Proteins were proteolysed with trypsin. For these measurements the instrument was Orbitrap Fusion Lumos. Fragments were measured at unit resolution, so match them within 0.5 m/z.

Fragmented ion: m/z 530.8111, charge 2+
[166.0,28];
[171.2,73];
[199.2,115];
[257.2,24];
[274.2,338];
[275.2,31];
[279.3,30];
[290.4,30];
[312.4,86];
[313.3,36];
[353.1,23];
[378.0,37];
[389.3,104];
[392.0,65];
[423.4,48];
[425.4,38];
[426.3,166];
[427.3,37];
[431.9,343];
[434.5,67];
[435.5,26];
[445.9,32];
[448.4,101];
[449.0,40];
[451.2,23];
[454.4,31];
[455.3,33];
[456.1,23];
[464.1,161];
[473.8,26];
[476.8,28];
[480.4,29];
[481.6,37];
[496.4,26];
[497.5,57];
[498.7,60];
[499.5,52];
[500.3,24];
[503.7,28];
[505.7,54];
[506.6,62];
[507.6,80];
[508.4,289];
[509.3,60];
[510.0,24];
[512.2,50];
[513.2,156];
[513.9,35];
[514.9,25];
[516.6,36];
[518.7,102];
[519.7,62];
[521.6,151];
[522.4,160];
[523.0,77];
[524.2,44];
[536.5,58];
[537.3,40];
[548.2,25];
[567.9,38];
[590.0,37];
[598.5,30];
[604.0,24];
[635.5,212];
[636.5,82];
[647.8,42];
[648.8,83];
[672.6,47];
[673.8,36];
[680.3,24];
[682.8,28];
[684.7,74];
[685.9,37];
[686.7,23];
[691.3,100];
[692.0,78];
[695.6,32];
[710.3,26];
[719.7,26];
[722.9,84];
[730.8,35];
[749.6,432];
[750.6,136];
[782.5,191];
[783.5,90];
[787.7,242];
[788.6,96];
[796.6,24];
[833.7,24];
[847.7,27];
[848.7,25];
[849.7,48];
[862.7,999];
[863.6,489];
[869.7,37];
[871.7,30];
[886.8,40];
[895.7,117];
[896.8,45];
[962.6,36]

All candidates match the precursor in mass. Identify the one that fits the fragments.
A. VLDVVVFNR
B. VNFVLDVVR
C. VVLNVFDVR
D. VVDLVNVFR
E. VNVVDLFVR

C: VVLNVFDVR.

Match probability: 0.99
Fragment ions: 274.2 is y2 | 389.3 is y3 | 536.5 is y4 | 635.5 is y5 | 749.6 is y6 | 862.7 is y7 | 431.9 is y7++ | 199.2 is b2 | 312.4 is b3 | 426.3 is b4 | 672.6 is b6 | 787.7 is b7 | 508.4 is b5-NH3 | 869.7 is b8-NH3 | 171.2 is a2 | 427.3 is b4 M+1 | 509.3 is b5-NH3 M+1 | 636.5 is y5 M+1 | 750.6 is y6 M+1 | 788.6 is b7 M+1 | 863.6 is y7 M+1